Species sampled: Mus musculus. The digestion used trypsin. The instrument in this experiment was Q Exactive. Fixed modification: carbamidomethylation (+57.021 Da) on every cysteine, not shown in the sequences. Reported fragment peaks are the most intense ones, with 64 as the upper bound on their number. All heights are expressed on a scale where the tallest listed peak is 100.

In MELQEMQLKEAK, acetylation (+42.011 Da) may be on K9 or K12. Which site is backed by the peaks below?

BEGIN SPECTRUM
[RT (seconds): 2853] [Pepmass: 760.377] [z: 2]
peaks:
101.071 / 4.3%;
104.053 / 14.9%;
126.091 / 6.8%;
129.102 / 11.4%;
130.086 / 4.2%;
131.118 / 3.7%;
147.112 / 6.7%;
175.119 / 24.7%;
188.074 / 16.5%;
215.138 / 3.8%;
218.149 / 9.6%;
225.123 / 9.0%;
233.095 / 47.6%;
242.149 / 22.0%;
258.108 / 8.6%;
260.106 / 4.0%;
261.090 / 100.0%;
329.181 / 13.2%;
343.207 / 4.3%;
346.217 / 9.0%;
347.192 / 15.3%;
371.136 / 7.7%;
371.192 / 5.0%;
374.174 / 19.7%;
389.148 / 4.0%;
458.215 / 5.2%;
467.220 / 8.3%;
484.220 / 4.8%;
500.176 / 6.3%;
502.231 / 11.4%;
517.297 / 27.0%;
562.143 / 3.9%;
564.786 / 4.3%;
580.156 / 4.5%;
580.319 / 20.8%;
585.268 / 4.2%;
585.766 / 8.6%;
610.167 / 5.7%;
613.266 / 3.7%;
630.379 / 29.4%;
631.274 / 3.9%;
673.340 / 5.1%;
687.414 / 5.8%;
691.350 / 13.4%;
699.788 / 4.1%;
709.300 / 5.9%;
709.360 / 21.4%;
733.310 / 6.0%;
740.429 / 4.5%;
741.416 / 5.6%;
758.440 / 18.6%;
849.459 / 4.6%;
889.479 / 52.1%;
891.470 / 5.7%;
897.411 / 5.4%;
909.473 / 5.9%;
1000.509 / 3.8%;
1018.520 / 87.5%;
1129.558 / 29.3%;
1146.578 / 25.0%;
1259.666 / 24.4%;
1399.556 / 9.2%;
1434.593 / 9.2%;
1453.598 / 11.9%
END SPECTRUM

Judged by y_1 at 147.112, y_2 at 218.149 and y_3 at 347.192, the fit is to K9 and not to K12. The modification sits at K9, so the peptide is MELQEMQLK(ac)EAK.

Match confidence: 99%
Fragment ions: 147.112 is y_1 | 218.149 is y_2 | 347.192 is y_3 | 517.297 is y_4 | 630.379 is y_5 | 758.440 is y_6 | 889.479 is y_7 | 1018.520 is y_8 | 1146.578 is y_9 | 1259.666 is y_10 | 261.090 is b_2 | 374.174 is b_3 | 502.231 is b_4 | 631.274 is b_5 | 129.102 is y_1-H2O | 130.086 is y_1-NH3 | 329.181 is y_3-H2O | 740.429 is y_6-H2O | 741.416 is y_6-NH3 | 1000.509 is y_8-H2O | 1129.558 is y_9-NH3 | 564.786 is y_9-H2O++ | 484.220 is b_4-H2O | 613.266 is b_5-H2O | 233.095 is a_2 | 242.149 is LQ internal | 258.108 is QE internal | 260.106 is MQ internal | 371.136 is QEM-H2O internal | 371.192 is ELQ internal | 389.148 is QEM internal | 101.071 is Imm-Q | 104.053 is Imm-M | 126.091 is Imm-K(ac)-NH3